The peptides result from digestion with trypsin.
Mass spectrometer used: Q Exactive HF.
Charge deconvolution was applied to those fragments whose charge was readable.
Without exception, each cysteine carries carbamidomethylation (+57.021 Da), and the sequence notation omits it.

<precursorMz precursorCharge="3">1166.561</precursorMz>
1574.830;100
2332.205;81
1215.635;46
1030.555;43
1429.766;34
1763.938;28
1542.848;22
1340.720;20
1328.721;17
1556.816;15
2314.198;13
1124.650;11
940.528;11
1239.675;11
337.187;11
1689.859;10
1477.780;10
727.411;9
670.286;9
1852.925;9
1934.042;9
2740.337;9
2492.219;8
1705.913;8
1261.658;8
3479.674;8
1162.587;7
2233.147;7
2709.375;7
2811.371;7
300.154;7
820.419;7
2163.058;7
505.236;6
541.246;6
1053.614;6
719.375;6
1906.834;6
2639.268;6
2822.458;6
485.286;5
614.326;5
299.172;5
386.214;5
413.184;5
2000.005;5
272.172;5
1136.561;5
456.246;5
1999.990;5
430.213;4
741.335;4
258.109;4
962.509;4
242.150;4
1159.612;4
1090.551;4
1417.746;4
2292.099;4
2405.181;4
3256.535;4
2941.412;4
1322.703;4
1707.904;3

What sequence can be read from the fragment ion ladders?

The neutral mass calculated from the precursor m/z 1166.561 and charge 3+ is 3496.661 Da.

Take water plus a proton (19.018) as the start and read the y series from the C-terminus:
y2 272.172: +253.154 = a mass that would fit P + R
y3 386.214: +114.042 = N
y4 485.286: +99.072 = V
y5 614.326: +129.040 = E
y6 727.411: +113.085 = L/I
y8 940.528: +213.117 = a mass that would fit G + R, or N + V
y9 1053.614: +113.086 = L/I
y10 1124.650: +71.036 = A
y11 1239.675: +115.025 = D
y12 1340.720: +101.045 = T
y13 1477.780: +137.060 = H
y14 1574.830: +97.050 = P
y15 1689.859: +115.029 = D
y16 1852.925: +163.066 = Y
y17 1999.990: +147.065 = F
y18 2163.058: +163.068 = Y
y19 2292.099: +129.041 = E
y20 2405.181: +113.082 = L/I
y21 2492.219: +87.038 = S
y22 2639.268: +147.049 = F
y24 2811.371: +172.103 = a mass that would fit A + T
y(n) 3256.535: +445.164 = an unresolved gap
Final y -> MH+: 241.13 = a mass that would fit L/I + Q

In the b series, reading runs from the N-terminus and begins at a proton (1.007):
b2 242.150: +241.143 = a mass that would fit L/I + Q
b3 299.172: +57.022 = G
b4 430.213: +131.041 = M

Given the precursor mass, the b ion at 430.213 and the y ion at 2811.371 break bonds that are 257.09 apart: a mass that would fit C(+57.02) + P, or E + Q

Reading, N- to C-terminus: [241.143]GM[257.09][172.103]FSLEYFYDPHTDAL[213.117]LEVN[253.154] (unresolved stretches are given as masses). Leu and Ile weigh the same, so both are written L.

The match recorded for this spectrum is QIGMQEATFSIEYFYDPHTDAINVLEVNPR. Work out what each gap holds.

- QI: calculated 241.143, observed 241.143
- QE: calculated 257.101, observed 257.09
- AT: calculated 172.085, observed 172.103
- NV: calculated 213.111, observed 213.117
- PR: calculated 253.154, observed 253.154
Its calculated mass is 3496.661 Da, and the precursor gives 3496.661.

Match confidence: almost certain
Assignments: {"y14": 1574.830, "y12": 1340.720, "y14-H2O": 1556.816, "y10": 1124.650, "y8": 940.528, "y11": 1239.675, "y15": 1689.859, "y13": 1477.780, "y6": 727.411, "b6-NH3": 670.286, "y16": 1852.925, "y23": 2740.337, "y21": 2492.219, "y24": 2811.371, "int(DAI)": 300.154, "y18": 2163.058, "b5-NH3": 541.246, "y9": 1053.614, "b16-NH3": 1906.834, "y22": 2639.268, "y4": 485.286, "y5": 614.326, "b3": 299.172, "y3": 386.214, "b4-NH3": 413.184, "y2": 272.172, "int(NVLE)": 456.246, "y17": 1999.990, "b4": 430.213, "int(QE)": 258.109, "b2": 242.150, "y19": 2292.099, "y20": 2405.181, "y28": 3256.535, "y12-H2O": 1322.703}